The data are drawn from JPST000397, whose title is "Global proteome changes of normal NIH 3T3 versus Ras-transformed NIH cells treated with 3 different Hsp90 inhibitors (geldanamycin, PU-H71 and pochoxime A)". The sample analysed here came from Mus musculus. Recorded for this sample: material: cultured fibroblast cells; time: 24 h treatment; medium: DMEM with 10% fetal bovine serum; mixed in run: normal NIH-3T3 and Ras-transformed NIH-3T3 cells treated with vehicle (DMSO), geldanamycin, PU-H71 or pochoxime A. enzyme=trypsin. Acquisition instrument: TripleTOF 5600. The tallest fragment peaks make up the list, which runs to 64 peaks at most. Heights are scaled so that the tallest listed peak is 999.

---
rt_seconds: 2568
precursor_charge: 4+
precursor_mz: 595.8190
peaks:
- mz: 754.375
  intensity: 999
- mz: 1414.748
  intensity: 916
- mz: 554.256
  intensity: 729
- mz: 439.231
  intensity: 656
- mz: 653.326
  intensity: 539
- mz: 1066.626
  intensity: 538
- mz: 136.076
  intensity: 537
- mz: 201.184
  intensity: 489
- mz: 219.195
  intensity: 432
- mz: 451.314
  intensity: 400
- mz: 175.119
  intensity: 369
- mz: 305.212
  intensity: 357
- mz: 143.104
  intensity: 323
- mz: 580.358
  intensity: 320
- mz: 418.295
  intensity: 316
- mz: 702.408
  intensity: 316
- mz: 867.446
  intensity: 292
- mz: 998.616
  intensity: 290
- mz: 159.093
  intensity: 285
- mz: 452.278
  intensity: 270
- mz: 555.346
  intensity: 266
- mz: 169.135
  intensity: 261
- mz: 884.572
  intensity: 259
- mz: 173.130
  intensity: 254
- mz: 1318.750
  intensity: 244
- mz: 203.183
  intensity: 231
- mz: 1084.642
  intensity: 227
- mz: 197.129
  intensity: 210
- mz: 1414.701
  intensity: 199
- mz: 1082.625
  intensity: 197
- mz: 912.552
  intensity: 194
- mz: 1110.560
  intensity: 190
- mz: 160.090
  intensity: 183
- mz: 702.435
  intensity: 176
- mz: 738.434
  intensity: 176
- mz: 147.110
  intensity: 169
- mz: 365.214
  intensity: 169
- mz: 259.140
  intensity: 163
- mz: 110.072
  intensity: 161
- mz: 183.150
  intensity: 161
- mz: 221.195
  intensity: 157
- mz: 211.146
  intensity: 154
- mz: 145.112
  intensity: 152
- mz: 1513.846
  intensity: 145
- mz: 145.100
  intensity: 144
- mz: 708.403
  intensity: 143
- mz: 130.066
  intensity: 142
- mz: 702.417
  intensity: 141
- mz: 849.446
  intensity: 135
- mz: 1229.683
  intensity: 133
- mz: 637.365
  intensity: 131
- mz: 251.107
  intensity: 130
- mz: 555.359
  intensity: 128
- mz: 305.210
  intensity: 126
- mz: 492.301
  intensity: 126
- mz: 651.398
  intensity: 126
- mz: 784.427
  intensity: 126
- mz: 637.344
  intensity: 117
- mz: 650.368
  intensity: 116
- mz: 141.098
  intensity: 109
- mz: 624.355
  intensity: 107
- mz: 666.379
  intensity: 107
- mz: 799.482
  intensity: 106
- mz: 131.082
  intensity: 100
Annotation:
- y1, 175.119
- y3, 439.231
- y4, 554.256
- y5, 653.326
- y6, 754.375
- y7, 867.446
- b1, 452.278
- b2, 884.572
- b3, 998.616
- b5++, 650.368
- b6, 1414.748
- b7, 1513.846
- y2-NH3, 259.140
- y7-H2O, 849.446
- imm(Y), 136.076
- imm(W), 159.093
- cleaved tag, 305.212
Candidate: [iTRAQ8plex]-FK[iTRAQ8plex]NWDDVLTVDYTR, very high
Mods: an iTRAQ 8-plex tag on the N-terminus and an iTRAQ 8-plex tag on K2
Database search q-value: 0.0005
Taxon: Mus musculus
Measured neutral mass: 2379.247 Da